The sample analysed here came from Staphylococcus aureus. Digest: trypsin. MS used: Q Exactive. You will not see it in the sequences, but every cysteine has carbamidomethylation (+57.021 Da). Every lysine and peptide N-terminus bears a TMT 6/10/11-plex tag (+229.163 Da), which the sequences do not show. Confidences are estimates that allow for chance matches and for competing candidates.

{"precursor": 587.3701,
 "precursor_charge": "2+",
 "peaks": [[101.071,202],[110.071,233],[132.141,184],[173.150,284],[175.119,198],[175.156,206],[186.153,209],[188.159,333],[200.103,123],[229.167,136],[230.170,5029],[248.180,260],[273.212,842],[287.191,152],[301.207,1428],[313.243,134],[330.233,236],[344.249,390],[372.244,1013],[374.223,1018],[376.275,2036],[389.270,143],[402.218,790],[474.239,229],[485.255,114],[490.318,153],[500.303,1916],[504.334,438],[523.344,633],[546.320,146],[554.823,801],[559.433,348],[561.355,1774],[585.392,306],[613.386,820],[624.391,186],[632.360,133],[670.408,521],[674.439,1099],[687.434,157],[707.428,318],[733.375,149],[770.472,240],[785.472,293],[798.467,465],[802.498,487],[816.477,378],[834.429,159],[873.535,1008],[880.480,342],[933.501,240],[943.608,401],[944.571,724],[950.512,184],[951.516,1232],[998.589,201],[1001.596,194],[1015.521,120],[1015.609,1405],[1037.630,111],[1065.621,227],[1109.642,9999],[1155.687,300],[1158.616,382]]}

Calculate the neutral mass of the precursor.
Applying (m/z − 1.00728) × 2 yields 1172.726 Da.

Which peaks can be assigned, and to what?
376.275  y1 +K
504.334  y2 +Q
561.355  y3 +G
674.439  y4 +L
802.498  y5 +Q
873.535  y6 +A
301.207  b1 +A
372.244  b2 +A
500.303  b3 +Q
613.386  b4 +L
670.408  b5 +G
798.467  b6 +Q
785.472  y5-NH3
273.212  a1
344.249  a2
585.392  a4
770.472  a6
101.071  immonium Q
230.170  intact tag

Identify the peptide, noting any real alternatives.
AAQLGQK (secure, 99%)